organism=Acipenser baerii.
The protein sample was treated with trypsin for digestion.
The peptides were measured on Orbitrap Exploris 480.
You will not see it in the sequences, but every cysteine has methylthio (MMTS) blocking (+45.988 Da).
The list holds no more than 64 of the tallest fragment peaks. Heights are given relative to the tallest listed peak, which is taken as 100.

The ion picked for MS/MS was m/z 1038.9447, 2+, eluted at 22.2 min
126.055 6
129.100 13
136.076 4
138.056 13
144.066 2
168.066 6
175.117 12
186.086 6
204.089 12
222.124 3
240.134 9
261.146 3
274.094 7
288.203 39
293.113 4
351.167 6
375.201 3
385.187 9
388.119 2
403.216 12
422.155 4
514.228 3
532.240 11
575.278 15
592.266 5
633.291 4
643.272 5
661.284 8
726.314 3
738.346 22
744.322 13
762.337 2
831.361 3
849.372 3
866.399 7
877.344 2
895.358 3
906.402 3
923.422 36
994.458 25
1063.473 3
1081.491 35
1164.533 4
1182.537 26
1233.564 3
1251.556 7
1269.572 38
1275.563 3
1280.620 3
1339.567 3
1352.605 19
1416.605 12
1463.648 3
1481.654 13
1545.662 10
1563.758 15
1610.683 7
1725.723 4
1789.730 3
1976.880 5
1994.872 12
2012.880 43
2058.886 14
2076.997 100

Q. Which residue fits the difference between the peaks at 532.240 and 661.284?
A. The spacing of 129.044 matches glutamate (E), whose residue mass is 129.043.

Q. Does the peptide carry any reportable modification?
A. Affirmative: cyclisation to pyroglutamate on the N-terminus and oxidation on M6.

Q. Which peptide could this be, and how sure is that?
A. [-17.0265]-QKYEEM[+15.9949]STSAGQYGDDLR, near certain, 99%

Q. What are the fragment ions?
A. 136.076 -> Imm-Y | 175.117 -> y1 | 186.086 -> internal GQ | 222.124 -> b2-H2O | 240.134 -> b2 | 288.203 -> y2 | 293.113 -> internal YE | 375.201 -> a3 | 385.187 -> b3-H2O | 422.155 -> internal YEE | 514.228 -> b4-H2O | 532.240 -> b4 | 575.278 -> y5 | 633.291 -> a5 | 643.272 -> b5-H2O | 661.284 -> b5 | 738.346 -> y6 | 744.322 -> b6-CH4SO | 849.372 -> y7-NH3 | 866.399 -> y7 | 877.344 -> b7-H2O | 895.358 -> b7 | 906.402 -> y8-NH3 | 923.422 -> y8 | 994.458 -> y9 | 1063.473 -> y10-H2O | 1081.491 -> y10 | 1164.533 -> y11-H2O | 1182.537 -> y11 | 1251.556 -> y12-H2O | 1269.572 -> y12 | 1352.605 -> y13-CH4SO | 1416.605 -> y13 | 1481.654 -> y14-CH4SO | 1545.662 -> y14 | 1610.683 -> y15-CH4SO

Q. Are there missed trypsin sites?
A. 1: after K2.

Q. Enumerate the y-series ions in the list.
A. y1, y2, y5, y6, y7, y8, y9, y10, y11, y12, y13 and y14.

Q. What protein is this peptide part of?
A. Keratin type IIE (krt2, Q7SYF6), residues 272 to 289; the same sequence is also encoded elsewhere (other genes: 1).